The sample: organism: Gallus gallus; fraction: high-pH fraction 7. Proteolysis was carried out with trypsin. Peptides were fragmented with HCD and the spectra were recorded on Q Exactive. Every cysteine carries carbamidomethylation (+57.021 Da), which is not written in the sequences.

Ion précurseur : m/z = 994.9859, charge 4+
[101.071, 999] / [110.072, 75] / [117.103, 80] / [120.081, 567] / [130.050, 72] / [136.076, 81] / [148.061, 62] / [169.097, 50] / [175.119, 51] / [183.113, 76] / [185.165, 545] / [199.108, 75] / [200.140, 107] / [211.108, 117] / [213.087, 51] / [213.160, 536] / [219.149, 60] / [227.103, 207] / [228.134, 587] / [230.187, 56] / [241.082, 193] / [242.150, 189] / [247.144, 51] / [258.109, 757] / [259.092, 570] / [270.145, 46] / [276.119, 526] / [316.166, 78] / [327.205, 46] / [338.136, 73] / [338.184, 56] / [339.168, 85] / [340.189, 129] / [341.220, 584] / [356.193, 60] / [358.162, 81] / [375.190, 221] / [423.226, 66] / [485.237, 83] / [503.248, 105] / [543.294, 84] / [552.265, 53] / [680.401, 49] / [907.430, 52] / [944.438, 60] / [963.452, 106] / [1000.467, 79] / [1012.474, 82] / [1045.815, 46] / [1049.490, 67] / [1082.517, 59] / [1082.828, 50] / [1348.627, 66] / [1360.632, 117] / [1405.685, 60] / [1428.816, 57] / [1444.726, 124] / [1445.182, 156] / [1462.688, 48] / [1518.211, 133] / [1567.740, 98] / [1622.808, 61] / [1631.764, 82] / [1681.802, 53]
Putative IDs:
  VLQPELTATNIEWIHGCPPPYHTFEEPAFVQVQE | 60%
Fragment annotation: 148.061 y1, 276.119 y2, 375.190 y3, 503.248 y4, 213.160 b2, 341.220 b3, 680.401 b6, 130.050 y1-H2O, 258.109 y2-H2O, 259.092 y2-NH3, 358.162 y3-NH3, 485.237 y4-H2O, 1405.685 y12-H2O, 185.165 a2, 169.097 PA internal, 199.108 PE-CO internal, 200.140 NI-CO internal, 219.149 FV-CO internal, 227.103 PE internal, 228.134 NI internal, 242.150 LQ internal, 247.144 FV internal, 316.166 PAF internal, 327.205 VQV internal, 340.189 PEL internal, 356.193 QVQ internal, 543.294 PAFVQ internal, 101.071 Q immonium, 110.072 H immonium, 120.081 F immonium, 136.076 Y immonium